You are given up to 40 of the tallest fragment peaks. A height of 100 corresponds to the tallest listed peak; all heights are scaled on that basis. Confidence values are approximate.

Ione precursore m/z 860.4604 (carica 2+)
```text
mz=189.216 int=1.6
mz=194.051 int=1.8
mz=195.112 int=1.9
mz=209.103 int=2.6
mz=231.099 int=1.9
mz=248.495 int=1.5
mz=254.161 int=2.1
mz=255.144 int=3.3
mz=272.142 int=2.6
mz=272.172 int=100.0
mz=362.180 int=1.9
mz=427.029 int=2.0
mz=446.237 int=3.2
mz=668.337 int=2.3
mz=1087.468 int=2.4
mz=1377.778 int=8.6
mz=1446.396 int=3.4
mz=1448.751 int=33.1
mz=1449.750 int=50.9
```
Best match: AHGTSLTAPLRDLDPR
Posterior probability: 0.60
Next best: none close
Observed mass: 1718.906 Da
Identified fragments:
* 272.172 = y2
* 209.103 = b2
* 668.337 = b7
* 1448.751 = b14
* 254.161 = y2-H2O
* 255.144 = y2-NH3
* 1449.750 = b14 iso1

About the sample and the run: The sample was obtained from Leishmania mexicana MHOM/GT/2001/U1103. The sample: strain: MHOM/GT/2001/U1103 Cas9 T7; material: flagellar skeletons (axonemes) of promastigotes; genotype: parental (Cas9 T7); extract: detergent- and salt-insoluble flagellar skeleton fraction. The digest was prepared with trypsin. Instrument and fragmentation method: Q Exactive, HCD.